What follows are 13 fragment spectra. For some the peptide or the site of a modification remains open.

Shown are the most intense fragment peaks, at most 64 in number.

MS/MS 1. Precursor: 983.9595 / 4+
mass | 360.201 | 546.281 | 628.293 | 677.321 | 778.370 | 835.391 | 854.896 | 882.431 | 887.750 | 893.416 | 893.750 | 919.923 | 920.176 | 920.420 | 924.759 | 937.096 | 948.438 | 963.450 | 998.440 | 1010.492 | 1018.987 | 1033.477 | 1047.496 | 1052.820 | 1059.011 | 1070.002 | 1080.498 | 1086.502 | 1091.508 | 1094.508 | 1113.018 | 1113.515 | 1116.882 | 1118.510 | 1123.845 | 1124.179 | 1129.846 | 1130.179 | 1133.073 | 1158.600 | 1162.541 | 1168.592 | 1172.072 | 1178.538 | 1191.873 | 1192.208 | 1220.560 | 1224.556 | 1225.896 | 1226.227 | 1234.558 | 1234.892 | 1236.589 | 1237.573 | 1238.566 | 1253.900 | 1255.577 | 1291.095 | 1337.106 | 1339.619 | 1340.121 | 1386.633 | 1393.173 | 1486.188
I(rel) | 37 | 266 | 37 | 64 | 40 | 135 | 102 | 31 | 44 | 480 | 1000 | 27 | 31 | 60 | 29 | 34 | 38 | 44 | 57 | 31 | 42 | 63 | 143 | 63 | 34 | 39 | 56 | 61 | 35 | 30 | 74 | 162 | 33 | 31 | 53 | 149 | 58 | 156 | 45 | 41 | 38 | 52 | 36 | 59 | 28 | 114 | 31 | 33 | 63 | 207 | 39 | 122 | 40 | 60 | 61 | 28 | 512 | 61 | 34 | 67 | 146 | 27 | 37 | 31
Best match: VSAPPGSSAQQNMPPQMMGGPIQASAEVAQQGTMWQGR with a sodium ion in place of a proton (+21.982 Da); the site is not settled
Certainty: 0.40
Other candidates: none of these (confidence 0.60)
Ions assigned:
360.201	y3
546.281	y4
677.321	y5
778.370	y6
835.391	y7
882.431	b10
963.450	y8
1010.492	b11
1018.987	y19++
1047.496	y20++
1091.508	y9
1113.018	y21++
1113.515	y21++ 13C
1162.541	y10
1178.538	y22++
1237.573	b13-H2O
1255.577	b13
1291.095	y24++
1339.619	y25++
1340.121	y25++ 13C

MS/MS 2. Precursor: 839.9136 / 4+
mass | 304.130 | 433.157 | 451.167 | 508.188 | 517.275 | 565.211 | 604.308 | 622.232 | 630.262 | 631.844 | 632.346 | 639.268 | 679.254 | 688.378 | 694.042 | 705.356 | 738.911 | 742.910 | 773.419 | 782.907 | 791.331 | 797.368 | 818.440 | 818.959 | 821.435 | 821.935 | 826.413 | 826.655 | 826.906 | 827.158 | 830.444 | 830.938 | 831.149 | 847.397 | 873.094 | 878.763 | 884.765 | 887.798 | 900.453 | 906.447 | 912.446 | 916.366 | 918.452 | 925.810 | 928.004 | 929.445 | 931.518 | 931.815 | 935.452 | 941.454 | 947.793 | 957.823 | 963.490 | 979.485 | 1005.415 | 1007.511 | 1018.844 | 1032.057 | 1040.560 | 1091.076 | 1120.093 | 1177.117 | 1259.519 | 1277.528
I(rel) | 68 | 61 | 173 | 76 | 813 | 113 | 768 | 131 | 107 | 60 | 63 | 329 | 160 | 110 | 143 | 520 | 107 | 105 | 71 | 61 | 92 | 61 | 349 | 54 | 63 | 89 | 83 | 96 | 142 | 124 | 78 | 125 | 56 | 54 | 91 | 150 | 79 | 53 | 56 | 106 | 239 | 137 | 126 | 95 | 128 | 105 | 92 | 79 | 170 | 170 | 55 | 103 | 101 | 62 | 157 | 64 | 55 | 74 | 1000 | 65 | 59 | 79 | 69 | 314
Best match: [+27.9949]-FGAM[+15.9949]GGGGPSAAGGGTPQPTATPTLNQLLTSPSSAR
Certainty: 0.35
Other candidates: none of these (confidence 0.65)
Ions assigned:
304.130	b3
433.157	b4-H2O
451.167	b4
508.188	b5
517.275	y5
565.211	b6
604.308	y6
622.232	b7
679.254	b8
705.356	y7
742.910	y14++
818.440	y8
916.366	b11-H2O
928.004	y18++
931.518	y9
1005.415	b12
1032.057	y20-NH3++
1040.560	y20++
1091.076	y21++
1259.519	b16-H2O
1277.528	b16

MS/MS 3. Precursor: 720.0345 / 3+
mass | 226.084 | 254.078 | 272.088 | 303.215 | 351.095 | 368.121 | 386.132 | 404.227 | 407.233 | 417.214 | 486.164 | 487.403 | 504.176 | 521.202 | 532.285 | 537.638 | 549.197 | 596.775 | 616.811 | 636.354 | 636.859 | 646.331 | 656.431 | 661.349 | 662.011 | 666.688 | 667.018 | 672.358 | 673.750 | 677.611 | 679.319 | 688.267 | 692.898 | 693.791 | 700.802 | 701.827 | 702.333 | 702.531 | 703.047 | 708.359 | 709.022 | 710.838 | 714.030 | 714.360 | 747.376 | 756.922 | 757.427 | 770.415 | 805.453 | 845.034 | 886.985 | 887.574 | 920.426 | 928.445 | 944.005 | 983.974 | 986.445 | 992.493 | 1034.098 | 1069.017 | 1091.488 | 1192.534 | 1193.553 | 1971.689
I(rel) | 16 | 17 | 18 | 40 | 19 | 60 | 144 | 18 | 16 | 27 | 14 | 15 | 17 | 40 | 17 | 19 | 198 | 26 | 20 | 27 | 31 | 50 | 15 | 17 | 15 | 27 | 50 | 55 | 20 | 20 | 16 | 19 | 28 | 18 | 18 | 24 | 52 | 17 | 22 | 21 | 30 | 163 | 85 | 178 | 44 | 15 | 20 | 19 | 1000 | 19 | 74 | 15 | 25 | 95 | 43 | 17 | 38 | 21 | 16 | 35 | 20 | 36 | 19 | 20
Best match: [+27.9949]-DQNYPGAIAIHHPNVAEKR
Certainty: 0.85
Other candidates: none of these (confidence 0.15)
Elemental formula: C94H144N30O29
Theoretical neutral mass: 2157.0715 Da
Mass error: +4.7 ppm
Cleavages seen: 10 of 18
Protein match: Protease 1 (P15636)
Ions assigned:
254.078	b2-H2O
272.088	b2
303.215	y2
368.121	b3-H2O
386.132	b3
407.233	y7++
521.202	a4
549.197	b4
636.354	y11++
636.859	y11++ 13C
672.358	y18+++
692.898	y12++
714.030	p-H2O+++
714.360	p-NH3+++
756.922	y14++
757.427	y14++ 13C
805.453	y15++
886.985	y16++
928.445	b17++
944.005	y17++
983.974	b18-NH3++
992.493	b18++

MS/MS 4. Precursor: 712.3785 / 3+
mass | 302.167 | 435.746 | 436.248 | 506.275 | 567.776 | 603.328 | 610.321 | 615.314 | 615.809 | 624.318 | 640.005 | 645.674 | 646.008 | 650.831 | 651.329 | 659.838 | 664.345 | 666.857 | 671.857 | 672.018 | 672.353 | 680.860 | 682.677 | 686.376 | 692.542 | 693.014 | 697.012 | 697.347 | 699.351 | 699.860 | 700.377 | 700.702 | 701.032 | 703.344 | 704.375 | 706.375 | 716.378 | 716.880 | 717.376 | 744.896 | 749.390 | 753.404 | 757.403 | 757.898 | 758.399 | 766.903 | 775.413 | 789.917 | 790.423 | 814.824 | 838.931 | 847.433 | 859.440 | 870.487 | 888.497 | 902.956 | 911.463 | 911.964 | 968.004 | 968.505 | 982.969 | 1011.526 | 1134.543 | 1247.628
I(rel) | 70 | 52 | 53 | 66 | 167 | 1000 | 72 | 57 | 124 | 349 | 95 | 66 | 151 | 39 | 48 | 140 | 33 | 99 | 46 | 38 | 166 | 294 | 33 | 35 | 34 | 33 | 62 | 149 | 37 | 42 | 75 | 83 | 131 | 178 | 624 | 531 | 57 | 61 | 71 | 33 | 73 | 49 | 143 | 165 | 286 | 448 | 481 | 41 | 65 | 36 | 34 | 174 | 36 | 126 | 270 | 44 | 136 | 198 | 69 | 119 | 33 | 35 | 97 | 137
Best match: LSIQDNNVDLILATPPFSR with a sodium ion in place of a proton (+21.982 Da) (unlocalised)
Certainty: 0.90
Other candidates: none close
Ions assigned:
302.167	y5++
435.746	y8-H2O++
436.248	y8-H2O++ 13C
506.275	y4
603.328	y5
645.674	y17+++
646.008	y17+++ 13C
704.375	y6
706.375	p-H2O+++
757.403	y7-H2O
775.413	y7
789.917	y14++
790.423	y14++ 13C
847.433	y15++
870.487	y8-H2O
888.497	y8
902.956	y16-NH3++
911.463	y16++
911.964	y16++ 13C
968.004	y17++
968.505	y17++ 13C
1011.526	y18++
1134.543	b10
1247.628	b11

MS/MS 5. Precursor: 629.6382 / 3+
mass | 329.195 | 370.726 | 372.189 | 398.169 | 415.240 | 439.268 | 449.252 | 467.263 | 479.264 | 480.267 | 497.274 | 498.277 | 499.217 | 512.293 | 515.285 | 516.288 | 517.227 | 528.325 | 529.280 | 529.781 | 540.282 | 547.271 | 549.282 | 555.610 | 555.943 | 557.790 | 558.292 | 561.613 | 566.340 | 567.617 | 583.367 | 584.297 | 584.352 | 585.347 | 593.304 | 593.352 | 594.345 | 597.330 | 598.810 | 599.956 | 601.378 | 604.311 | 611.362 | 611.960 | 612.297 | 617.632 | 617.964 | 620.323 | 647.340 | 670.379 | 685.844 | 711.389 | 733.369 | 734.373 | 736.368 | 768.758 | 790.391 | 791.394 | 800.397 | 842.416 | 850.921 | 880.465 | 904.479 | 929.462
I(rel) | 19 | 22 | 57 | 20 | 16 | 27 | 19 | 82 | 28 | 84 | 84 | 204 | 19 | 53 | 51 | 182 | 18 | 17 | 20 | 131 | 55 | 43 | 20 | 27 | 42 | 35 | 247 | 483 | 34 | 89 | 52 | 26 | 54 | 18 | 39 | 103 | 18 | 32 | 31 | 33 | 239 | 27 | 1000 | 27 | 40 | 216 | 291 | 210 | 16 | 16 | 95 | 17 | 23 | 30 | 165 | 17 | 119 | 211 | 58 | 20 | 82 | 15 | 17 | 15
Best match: ADTQTYQPYNKDW[+15.9949]IK
Certainty: 0.35
Other candidates: ADTQTYQP[+15.9949]YNKDWIK (confidence 0.05); none of these (confidence 0.60)
The peaks do not settle the modification site.
Ions assigned under the best match:
398.169	b4-H2O
499.217	b5-H2O
517.227	b5
540.282	y8++
567.617	y13+++
604.311	y9++
685.844	y10++
736.368	y11++
791.394	y12-H2O++
800.397	y12++
842.416	y13-NH3++
850.921	y13++

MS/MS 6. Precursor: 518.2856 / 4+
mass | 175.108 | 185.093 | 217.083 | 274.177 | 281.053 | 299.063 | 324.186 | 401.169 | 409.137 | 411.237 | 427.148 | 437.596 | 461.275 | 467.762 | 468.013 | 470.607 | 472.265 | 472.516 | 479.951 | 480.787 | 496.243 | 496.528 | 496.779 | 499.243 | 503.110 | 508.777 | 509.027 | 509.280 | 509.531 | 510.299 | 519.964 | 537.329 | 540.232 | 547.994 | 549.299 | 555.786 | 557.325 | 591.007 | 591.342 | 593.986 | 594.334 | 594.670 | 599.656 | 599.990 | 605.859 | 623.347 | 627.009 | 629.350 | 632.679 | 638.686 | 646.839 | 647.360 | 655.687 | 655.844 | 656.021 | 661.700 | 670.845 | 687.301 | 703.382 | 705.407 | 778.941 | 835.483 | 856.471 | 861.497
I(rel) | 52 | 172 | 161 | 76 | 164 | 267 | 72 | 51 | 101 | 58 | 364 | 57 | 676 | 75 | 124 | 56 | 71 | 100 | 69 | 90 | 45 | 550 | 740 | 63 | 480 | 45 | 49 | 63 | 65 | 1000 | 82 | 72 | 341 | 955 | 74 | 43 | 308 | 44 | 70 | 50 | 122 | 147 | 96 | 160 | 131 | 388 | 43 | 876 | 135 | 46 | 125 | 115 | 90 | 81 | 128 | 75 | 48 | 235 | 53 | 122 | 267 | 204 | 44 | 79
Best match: no peptide assigned

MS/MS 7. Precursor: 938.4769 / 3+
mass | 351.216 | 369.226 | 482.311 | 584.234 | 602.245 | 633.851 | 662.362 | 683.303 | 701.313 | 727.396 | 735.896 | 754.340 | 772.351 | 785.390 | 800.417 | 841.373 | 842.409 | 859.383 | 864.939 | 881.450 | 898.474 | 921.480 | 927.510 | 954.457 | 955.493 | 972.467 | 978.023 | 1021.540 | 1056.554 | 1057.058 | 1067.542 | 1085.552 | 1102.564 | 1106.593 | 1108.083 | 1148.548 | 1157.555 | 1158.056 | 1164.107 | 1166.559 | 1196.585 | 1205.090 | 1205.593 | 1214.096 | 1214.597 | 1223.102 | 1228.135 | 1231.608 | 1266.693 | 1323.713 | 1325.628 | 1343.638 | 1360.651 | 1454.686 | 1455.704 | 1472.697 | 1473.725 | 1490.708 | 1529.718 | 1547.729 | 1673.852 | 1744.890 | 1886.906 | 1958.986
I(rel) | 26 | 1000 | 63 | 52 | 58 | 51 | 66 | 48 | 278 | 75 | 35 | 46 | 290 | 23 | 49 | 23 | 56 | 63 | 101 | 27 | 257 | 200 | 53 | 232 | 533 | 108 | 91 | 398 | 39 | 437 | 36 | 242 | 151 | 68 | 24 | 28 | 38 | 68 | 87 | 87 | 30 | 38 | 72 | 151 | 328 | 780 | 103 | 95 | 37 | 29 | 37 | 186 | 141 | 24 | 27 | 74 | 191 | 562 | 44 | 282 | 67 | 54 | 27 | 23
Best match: T[+27.9949]TQQDVASLLEEFGPIESINMIPPR
Certainty: 0.35
Other candidates: TT[+27.9949]QQDVASLLEEFGPIESINMIPPR (confidence 0.35); [+27.9949]-TTQQDVASLLEEFGPIESINMIPPR (confidence 0.05); none of these (confidence 0.25)
The peaks do not settle the modification site.
Ions assigned under the best match:
351.216	y3-H2O
369.226	y3
482.311	y4
584.234	b5-H2O
602.245	b5
633.851	y11++
662.362	y12++
683.303	b6-H2O
701.313	b6
727.396	y6
735.896	y13++
754.340	b7-H2O
772.351	b7
800.417	y14++
841.373	b8-H2O
859.383	b8
864.939	y15++
921.480	y16++
927.510	y8
954.457	b9-H2O
972.467	b9
978.023	y17++
1021.540	y18++
1056.554	y9
1057.058	y19++
1067.542	b10-H2O
1085.552	b10
1106.593	y20++
1164.107	y21++
1196.585	b11-H2O
1214.597	b11
1228.135	y22++
1266.693	y11
1323.713	y12
1325.628	b12-H2O
1343.638	b12
1472.697	b13-H2O
1490.708	b13
1529.718	b14-H2O
1547.729	b14
1886.906	b17

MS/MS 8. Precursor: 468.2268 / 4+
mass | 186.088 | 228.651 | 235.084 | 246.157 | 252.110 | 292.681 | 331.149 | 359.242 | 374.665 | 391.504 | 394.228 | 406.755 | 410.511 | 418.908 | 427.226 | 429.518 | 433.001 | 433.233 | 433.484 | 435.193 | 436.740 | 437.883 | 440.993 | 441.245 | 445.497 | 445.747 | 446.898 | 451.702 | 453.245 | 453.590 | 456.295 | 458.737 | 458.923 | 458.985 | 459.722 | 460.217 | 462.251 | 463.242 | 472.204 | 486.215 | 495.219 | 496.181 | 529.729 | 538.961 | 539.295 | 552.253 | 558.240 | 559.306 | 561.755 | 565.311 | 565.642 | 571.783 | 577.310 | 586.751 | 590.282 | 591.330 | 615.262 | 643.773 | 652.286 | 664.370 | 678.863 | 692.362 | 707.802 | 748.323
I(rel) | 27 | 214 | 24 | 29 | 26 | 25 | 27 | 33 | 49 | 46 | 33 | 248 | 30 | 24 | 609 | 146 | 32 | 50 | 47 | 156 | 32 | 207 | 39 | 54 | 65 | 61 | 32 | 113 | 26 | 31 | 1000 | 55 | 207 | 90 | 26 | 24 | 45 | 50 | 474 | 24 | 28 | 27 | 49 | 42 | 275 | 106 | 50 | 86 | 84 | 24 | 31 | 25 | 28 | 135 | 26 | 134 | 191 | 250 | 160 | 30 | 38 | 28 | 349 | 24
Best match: SHHAPMSPGSS[-18.0106]GGGGQPLAR
Certainty: 0.50
Other candidates: SHHAPMSPGS[-18.0106]SGGGGQPLAR (confidence 0.40)
The peaks do not settle the modification site.
Protein match: AT-rich interactive domain-containing protein 1A (Arid1a, A2BH40)
Ions assigned under the best match:
186.088	int. GQ
228.651	y4++
246.157	y2
292.681	y5++
331.149	b6++
359.242	y3
374.665	b7++
391.504	b13+++
410.511	b14+++
429.518	b15+++
451.702	b9++
456.295	y4
472.204	b16+++
486.215	b10-H2O++
495.219	b10++
529.729	b11++
558.240	b12++
586.751	b13++
615.262	b14++
643.773	b15++
707.802	b16++
748.323	b7

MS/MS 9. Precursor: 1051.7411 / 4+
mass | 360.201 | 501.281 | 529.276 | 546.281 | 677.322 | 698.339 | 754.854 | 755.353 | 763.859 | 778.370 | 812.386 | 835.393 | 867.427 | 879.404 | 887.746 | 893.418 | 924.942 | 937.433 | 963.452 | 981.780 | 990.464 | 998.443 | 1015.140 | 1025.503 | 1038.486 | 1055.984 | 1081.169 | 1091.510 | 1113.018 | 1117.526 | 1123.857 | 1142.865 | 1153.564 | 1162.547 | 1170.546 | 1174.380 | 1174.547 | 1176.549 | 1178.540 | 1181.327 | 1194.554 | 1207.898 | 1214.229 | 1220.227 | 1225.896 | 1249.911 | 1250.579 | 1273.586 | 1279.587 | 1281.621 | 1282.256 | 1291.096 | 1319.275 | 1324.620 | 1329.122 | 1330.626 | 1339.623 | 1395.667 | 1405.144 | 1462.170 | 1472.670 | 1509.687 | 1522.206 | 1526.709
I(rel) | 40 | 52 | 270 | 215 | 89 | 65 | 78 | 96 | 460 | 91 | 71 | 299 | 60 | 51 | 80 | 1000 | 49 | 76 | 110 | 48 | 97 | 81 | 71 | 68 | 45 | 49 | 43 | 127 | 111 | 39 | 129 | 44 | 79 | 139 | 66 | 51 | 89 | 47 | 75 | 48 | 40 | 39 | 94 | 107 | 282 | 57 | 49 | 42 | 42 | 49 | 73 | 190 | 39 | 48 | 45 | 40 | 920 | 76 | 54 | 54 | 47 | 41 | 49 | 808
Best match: DRVSAPPGSSAQQNMPPQMMGGPIQASAEVAQQGTMWQGR with a sodium ion in place of a proton (+21.982 Da); the site is not settled
Certainty: 0.90
Other candidates: none close
Protein match: AT-rich interactive domain-containing protein 1A (Arid1a, A2BH40)
Ions assigned:
360.201	y3
501.281	a5
529.276	b5
546.281	y4
677.322	y5
698.339	b14++
754.854	b15-H2O++
755.353	b15-NH3++
763.859	b15++
778.370	y6
812.386	b16++
835.393	y7
924.942	b18++
937.433	b10-NH3
963.452	y8
990.464	b19++
1025.503	b11
1038.486	y20-H2O++
1055.984	b20++
1091.510	y9
1153.564	b12
1162.547	y10
1178.540	y22++
1273.586	b25-NH3++
1281.621	b13
1291.096	y24++
1330.626	y25-H2O++
1339.623	y25++
1395.667	b14
1405.144	y26++
1462.170	y27++
1509.687	b15-NH3
1526.709	b15

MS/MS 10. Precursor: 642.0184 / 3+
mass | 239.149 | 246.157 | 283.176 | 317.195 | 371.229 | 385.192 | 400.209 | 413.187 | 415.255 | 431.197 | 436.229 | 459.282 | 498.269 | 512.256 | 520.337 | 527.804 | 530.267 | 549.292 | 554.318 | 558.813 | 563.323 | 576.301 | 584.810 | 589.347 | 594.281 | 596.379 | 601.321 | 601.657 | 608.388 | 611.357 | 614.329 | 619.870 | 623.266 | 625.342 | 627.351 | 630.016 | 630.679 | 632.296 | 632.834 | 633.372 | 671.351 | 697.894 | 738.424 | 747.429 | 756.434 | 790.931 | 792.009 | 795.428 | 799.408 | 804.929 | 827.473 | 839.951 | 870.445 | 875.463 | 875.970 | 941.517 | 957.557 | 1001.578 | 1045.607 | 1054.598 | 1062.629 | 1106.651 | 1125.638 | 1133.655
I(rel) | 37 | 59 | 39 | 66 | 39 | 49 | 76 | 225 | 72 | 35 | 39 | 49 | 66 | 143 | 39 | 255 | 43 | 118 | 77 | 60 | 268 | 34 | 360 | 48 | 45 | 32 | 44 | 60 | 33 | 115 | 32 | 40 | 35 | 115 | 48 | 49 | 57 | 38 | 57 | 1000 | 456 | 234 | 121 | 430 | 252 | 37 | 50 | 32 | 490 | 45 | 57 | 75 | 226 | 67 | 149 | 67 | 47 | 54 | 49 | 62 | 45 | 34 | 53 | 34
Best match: EMAVVLLANLAQGDS[-18.0106]LAAR
Certainty: 0.55
Other candidates: EMAVVLLANLAQGD[-18.0106]SLAAR (confidence 0.30)
The peaks do not settle the modification site.
Protein match: AT-rich interactive domain-containing protein 1A (Arid1a, A2BH40)
Ions assigned under the best match:
246.157	y2
317.195	y3
400.209	y8++
413.187	b4-H2O
431.197	b4
512.256	b5-H2O
530.267	b5
549.292	y11++
576.301	y12-NH3++
584.810	y12++
614.329	y6
625.342	b6-H2O
632.834	y13-NH3++
671.351	y7
697.894	y14++
738.424	b7-H2O
747.429	y15++
756.434	b7
799.408	y8
827.473	b8
870.445	y9
941.517	b9
1054.598	b10
1125.638	b11

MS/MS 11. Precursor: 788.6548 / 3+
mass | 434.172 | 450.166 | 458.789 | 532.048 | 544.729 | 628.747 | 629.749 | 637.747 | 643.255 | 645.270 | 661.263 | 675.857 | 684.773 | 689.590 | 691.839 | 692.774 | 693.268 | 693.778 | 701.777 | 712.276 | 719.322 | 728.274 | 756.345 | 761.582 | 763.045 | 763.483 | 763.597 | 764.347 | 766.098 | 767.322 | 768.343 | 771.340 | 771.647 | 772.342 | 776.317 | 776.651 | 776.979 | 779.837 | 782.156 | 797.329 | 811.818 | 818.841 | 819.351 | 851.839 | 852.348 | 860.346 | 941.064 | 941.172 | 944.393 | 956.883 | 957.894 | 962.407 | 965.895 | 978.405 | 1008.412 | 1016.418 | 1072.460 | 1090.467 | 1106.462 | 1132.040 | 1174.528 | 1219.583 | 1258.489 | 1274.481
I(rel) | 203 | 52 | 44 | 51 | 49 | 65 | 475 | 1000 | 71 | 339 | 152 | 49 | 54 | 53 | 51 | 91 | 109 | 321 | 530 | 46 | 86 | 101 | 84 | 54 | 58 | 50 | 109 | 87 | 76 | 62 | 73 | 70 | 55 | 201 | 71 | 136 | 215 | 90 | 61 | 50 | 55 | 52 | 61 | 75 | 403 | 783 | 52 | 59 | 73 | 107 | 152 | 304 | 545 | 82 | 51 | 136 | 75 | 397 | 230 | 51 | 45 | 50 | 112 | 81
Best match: NSMTPNPGYQPSM[+15.9949]NTSDM[+31.9898]MGR
Certainty: 0.20
Other candidates: NSMTPNPGYQPSM[+15.9949]NTSDMM[+31.9898]GR (confidence 0.15); none of these (confidence 0.65)
The peaks do not settle the modification site.
Ions assigned under the best match:
434.172	b4
450.166	int. SM[+15.9949]NT
628.747	y11-H2O++
637.747	y11++
645.270	b6
692.774	y12-H2O++
693.268	y12-NH3++
701.777	y12++
728.274	y6
767.322	p-CH4SO+++
811.818	y14++
851.839	y15-NH3++
860.346	y15++
944.393	b9-H2O
956.883	y17-H2O++
962.407	b9
965.895	y17++
1016.418	y18++
1072.460	b10-H2O
1090.467	b10
1274.481	y11

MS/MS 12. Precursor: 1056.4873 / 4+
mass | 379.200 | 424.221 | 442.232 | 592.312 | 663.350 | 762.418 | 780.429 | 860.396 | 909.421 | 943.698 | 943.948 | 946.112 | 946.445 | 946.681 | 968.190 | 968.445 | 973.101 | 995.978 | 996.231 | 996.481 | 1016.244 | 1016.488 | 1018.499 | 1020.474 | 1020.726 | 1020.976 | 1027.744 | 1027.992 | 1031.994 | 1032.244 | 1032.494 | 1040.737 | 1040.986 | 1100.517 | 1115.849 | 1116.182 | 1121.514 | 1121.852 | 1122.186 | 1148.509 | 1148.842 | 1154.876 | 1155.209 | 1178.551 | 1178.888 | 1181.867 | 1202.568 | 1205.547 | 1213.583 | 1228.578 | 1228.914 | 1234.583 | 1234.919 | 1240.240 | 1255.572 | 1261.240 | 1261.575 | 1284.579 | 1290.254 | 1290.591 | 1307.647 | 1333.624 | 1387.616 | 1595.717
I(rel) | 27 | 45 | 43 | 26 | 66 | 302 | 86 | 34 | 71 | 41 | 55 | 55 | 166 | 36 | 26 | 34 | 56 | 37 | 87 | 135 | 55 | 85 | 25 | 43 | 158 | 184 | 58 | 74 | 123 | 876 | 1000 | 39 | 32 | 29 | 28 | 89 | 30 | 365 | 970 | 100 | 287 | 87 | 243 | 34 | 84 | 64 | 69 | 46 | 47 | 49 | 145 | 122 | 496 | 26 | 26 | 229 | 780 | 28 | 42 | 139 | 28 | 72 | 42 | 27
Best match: unidentified

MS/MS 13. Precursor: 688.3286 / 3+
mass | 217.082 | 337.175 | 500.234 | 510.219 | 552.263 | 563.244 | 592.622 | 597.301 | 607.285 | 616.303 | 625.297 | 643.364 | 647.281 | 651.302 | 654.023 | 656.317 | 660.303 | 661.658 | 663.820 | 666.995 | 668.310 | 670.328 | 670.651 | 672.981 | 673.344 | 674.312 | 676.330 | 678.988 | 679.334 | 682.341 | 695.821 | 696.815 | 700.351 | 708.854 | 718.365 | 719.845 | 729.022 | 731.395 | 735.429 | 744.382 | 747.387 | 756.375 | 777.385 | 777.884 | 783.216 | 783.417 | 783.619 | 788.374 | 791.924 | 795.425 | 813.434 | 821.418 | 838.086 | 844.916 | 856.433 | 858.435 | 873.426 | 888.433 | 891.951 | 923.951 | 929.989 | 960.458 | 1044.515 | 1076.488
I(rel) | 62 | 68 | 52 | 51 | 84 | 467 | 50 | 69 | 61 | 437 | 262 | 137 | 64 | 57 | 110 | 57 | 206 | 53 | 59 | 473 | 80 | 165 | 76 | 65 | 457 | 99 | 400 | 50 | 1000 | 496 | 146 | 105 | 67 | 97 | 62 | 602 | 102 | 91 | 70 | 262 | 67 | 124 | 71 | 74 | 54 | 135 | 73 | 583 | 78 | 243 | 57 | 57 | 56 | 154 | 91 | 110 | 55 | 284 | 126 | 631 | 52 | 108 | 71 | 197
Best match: unidentified

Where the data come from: Organism(s): Mus musculus. Sample details: strain: mouse embryonic stem cells; material: nuclear extract; treatment: DSSO cross-linking; extract: anti-ARID1A immunoprecipitation, high-pH reversed-phase fractionated. The protease used was trypsin. Fragmentation by CID; spectra measured on Orbitrap Fusion Lumos.